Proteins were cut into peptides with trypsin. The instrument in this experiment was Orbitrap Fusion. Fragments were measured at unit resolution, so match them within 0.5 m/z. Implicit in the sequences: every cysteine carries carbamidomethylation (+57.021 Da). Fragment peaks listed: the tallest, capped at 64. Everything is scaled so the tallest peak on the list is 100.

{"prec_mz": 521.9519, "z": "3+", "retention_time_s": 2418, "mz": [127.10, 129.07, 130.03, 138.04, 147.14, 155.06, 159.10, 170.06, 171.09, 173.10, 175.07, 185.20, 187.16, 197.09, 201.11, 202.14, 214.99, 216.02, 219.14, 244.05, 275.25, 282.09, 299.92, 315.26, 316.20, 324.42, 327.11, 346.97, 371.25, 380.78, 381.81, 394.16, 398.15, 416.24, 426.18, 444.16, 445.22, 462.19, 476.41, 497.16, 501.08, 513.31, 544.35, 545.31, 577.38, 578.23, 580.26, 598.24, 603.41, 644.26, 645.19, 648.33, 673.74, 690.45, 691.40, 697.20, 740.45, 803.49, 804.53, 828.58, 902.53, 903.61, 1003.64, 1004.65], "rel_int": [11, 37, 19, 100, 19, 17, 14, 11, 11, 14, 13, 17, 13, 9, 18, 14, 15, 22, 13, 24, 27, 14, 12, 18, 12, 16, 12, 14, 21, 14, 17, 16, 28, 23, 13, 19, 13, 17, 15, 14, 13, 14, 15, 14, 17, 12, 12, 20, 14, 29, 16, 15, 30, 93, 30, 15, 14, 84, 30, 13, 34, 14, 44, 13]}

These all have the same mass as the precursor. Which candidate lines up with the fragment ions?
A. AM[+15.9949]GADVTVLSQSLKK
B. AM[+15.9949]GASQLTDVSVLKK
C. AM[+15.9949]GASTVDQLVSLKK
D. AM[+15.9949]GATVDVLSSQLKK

Candidate A. b and y ions matched to peaks: 13 for A, 9 for B, 7 for C and 11 for D.

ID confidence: 0.99
Identified fragments: 129.07 y1-H2O; 138.04 y2++; 147.14 y1; 201.11 b2-H2O; 219.14 b2; 275.25 y2; 371.25 y3-NH3; 444.16 b5-H2O; 462.19 b5; 603.41 y5; 644.26 b7-H2O; 673.74 y13++; 690.45 y6; 691.40 y6 isotope; 803.49 y7; 804.53 y7 isotope; 902.53 y8; 903.61 y8 isotope; 1003.64 y9; 1004.65 y9 isotope